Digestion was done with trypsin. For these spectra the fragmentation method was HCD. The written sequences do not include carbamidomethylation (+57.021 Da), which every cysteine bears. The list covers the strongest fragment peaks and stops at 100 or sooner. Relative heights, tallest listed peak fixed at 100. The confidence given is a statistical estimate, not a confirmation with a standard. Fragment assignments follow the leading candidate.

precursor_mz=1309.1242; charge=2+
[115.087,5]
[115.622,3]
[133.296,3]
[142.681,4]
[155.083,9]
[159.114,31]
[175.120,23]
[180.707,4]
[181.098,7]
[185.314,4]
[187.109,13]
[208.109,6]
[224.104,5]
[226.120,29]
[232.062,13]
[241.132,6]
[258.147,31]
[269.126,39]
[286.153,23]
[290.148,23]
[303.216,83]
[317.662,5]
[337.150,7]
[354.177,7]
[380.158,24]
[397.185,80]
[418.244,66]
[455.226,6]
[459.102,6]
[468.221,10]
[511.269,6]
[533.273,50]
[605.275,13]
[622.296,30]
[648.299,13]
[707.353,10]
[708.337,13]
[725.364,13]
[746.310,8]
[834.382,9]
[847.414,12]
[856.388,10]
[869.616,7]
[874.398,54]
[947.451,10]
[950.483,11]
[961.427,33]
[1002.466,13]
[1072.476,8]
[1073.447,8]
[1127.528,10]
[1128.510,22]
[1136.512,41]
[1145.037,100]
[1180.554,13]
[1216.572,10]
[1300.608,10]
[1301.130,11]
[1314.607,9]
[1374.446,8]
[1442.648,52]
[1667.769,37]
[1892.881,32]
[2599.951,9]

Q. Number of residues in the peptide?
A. Peptide length = 24 residues.

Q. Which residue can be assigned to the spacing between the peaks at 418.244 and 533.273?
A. The separation is 115.029, consistent with aspartate (D) at residue mass 115.027.

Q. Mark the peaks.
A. y2 (303.22) | y3 (418.24) | y4 (533.27) | y5 (648.30) | y7 (874.40) | y8 (961.43) | y12 (1442.65) | y14 (1667.77) | y14++ (834.38) | y16 (1892.88) | y20++ (1145.04) | y21++ (1180.55) | b2 (187.11) | b3 (258.15) | b8 (725.36) | b10 (950.48) | y7-H2O (856.39) | y17-NH3++ (1002.47) | y20-NH3++ (1136.51) | b8-H2O (707.35) | b8-NH3 (708.34) | a2 (159.11) | prec-NH3++ (1300.61) | int. PG (155.08) | int. QP (226.12) | int. PGN (269.13) | int. QPQ (354.18) | int. PGNQ (397.19) | int. NQPQ (468.22) | int. PGNQPQ (622.30)

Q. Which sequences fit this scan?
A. SVAAPGNQPQPQPQQQSPEDDDRK [0.99]

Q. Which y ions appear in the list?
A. y2, y3, y4, y5, y7, y8, y12, y14, y16, y20 and y21.